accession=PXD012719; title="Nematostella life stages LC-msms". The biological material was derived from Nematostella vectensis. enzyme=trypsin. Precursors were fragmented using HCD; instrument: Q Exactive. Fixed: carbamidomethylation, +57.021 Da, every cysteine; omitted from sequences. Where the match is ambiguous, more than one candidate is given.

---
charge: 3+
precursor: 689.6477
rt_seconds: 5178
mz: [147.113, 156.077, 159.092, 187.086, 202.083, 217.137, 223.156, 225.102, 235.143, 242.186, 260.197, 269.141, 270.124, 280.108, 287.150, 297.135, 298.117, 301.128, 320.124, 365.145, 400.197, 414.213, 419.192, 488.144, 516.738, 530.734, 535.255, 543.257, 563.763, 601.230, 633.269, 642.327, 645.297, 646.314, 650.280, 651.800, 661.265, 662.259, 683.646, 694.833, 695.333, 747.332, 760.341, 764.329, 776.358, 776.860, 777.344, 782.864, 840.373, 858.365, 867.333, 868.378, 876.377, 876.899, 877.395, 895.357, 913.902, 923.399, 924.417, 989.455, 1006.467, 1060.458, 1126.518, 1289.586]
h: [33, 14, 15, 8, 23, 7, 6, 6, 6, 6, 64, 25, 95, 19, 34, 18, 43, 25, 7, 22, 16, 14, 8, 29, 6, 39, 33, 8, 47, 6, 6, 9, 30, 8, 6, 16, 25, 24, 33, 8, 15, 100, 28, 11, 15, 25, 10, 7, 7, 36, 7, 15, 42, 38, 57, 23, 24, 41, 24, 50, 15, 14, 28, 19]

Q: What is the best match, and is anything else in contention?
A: QWSNYVYHIEPDCDLK
Assignment confidence: 99%

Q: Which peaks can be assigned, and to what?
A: 147.113 y1, 159.092 imm(W), 202.083 internal SN, 242.186 y2-18, 260.197 y2, 287.150 a2, 297.135 b2-18, 298.117 b2-17, 301.128 internal YH, 365.145 internal SNY, 400.197 internal VYH, 414.213 internal YHI, 488.144 internal PDCD, 530.734 b8-18^2, 535.255 y4, 543.257 internal YHIE, 563.763 y9^2, 601.230 internal PDCDL, 645.297 y10^2, 650.280 y5, 651.800 b10-18^2, 661.265 b5-18, 662.259 b5-17, 683.646 p-18^3, 694.833 y11^2, 747.332 y6, 760.341 b6-18, 776.358 y12^2, 776.860 y12^2 13C, 858.365 y7-18, 868.378 y14-17^2, 876.377 y7, 876.899 y14^2, 877.395 y14^2 13C, 923.399 b7-18, 989.455 y8, 1060.458 b8-18, 1126.518 y9, 1289.586 y10

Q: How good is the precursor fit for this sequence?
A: Referenced to the computed m/z of 689.6474, the error is +0.4 ppm.